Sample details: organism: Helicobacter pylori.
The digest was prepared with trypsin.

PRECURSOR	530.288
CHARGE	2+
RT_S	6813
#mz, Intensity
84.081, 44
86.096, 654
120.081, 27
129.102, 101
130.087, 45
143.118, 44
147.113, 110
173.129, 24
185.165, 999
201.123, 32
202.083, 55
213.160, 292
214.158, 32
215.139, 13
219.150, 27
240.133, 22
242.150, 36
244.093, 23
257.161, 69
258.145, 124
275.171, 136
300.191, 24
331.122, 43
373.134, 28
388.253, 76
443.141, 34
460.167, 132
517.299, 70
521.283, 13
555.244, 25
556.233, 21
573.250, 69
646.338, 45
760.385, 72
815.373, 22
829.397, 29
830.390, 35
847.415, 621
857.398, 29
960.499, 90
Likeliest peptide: VLSNEEIQK
Estimated confidence: 0.99
Other contenders: none
Monoisotopic mass: 1058.5608 Da
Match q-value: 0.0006
Source protein: UPF0323 lipoprotein HP_0232 (HP_0232, O25018)
Residues: 86-94
Organism: Helicobacter pylori
Observed mass: 1058.561 Da
Residues the ladder does not order: none
Assigned peaks: 185.165 a(2), 86.096 immonium L/I, 847.415 y(7), 213.160 b(2), 275.171 y(2), 460.167 int SNEE, 258.145 y(2)-NH3, 147.113 y(1), 129.102 y(1)-H2O, 960.499 y(8), 388.253 y(3), 760.385 y(6), 517.299 y(4), 257.161 y(2)-H2O, 202.083 int SN, 130.087 y(1)-NH3, 646.338 y(5), 84.081 immonium K-NH3, 331.122 int SNE, 242.150 int IQ, 830.390 y(7)-NH3, 201.123 int LS, 829.397 y(7)-H2O, 373.134 int NEE, 173.129 int LS-CO, 300.191 b(3), 244.093 int NE, 521.283 p-H2O^2